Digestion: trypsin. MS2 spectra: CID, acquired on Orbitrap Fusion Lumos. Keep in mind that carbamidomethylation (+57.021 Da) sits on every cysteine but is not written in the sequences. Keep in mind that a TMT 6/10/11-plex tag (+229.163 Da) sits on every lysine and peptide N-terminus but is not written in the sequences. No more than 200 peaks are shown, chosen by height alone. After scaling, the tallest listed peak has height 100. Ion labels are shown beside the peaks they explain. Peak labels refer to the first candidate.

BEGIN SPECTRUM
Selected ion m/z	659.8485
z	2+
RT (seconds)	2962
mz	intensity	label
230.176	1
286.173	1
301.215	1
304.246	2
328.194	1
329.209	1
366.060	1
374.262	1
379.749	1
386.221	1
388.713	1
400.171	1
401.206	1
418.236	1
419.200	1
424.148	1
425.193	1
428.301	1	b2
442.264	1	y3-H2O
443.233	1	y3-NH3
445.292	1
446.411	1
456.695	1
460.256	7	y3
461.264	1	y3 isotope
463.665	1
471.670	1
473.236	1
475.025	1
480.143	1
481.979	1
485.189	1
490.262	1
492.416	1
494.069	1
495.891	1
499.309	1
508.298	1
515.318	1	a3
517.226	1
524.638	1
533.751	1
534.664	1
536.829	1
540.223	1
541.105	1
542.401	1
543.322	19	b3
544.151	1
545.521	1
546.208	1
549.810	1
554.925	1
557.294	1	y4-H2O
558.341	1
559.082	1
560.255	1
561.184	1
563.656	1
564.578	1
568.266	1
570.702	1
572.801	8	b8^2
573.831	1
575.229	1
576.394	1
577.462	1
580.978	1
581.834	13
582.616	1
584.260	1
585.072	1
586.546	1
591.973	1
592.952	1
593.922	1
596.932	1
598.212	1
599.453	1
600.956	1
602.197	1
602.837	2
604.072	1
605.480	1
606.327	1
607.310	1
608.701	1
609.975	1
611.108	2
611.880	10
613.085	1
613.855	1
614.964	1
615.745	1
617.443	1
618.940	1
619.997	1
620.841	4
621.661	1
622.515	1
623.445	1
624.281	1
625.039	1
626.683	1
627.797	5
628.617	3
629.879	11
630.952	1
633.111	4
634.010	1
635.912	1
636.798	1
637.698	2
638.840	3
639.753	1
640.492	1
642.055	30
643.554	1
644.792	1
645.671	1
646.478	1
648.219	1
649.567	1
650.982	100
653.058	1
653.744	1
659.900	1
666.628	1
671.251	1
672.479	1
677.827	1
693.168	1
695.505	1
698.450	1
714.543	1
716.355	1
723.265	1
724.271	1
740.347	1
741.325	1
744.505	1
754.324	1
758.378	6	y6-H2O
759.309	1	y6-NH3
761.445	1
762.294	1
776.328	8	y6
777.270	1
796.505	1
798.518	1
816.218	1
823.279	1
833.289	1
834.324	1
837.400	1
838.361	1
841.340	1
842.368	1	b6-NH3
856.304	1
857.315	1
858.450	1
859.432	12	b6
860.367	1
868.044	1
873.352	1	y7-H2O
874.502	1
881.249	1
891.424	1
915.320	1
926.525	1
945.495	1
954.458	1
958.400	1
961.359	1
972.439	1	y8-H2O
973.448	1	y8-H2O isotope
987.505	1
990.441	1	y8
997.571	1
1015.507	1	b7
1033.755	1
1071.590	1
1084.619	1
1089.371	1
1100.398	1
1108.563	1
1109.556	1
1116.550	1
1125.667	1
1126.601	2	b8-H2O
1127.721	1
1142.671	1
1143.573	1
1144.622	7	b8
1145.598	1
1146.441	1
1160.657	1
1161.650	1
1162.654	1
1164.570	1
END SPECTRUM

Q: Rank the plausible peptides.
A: VVDSNDRER
Estimated confidence: 99%